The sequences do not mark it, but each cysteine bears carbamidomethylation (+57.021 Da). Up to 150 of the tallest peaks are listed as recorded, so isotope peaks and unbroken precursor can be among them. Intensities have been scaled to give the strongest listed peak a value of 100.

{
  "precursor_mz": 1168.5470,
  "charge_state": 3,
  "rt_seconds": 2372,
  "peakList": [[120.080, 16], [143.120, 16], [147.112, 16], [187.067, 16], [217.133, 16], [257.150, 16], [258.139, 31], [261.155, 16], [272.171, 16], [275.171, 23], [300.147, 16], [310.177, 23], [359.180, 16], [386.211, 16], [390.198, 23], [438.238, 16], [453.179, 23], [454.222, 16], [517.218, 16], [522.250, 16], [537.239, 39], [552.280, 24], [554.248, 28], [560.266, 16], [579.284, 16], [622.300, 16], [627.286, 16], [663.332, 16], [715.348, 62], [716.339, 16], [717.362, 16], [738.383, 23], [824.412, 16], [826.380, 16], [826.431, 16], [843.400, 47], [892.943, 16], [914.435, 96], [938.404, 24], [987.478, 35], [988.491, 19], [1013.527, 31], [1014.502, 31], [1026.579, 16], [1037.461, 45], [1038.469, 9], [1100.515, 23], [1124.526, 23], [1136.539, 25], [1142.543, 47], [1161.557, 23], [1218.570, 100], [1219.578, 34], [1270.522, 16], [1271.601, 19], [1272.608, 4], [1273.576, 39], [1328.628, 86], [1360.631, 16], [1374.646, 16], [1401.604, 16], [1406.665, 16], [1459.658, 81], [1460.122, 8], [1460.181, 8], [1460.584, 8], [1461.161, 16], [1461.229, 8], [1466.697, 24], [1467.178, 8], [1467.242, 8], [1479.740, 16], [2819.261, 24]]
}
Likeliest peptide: DALNSAIAEELDRDDGVFLMGEEVAQYNGAYK
Reliability: 0.90
PTMs: none | Molecular formula: C151H231N39O55S | Matched intensity: 44% | Cleavages seen: 15 of 31 | Residues whose order the peaks leave open: D1-A6, E9-L19, G29-A30
Identified fragments:
y1 147.112
y2 310.177
y4 438.238
y5 552.280
y6 715.348
y7 843.400
y8 914.435
y9 1013.527
y10 1142.543
y11 1271.601
y12 1328.628
y13 1459.658
y24++ 1374.646
y25 2819.261
y26++ 1466.697
y7-NH3 826.380
y10-H2O 1124.526
y11-H2O++ 627.286
y25-NH3++ 1401.604
b6-H2O 554.248
b8-H2O 738.383
b19-NH3++ 1014.502
imm(F) 120.080
y11 13C 1272.608

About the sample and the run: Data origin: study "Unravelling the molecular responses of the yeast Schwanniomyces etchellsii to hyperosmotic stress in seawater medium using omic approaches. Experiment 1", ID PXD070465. Conditions of this sample: organism: Schwanniomyces etchellsii; strain: CECT 11406; material: yeast cells. Peptides were generated by digestion with trypsin. The data come from TripleTOF 6600+.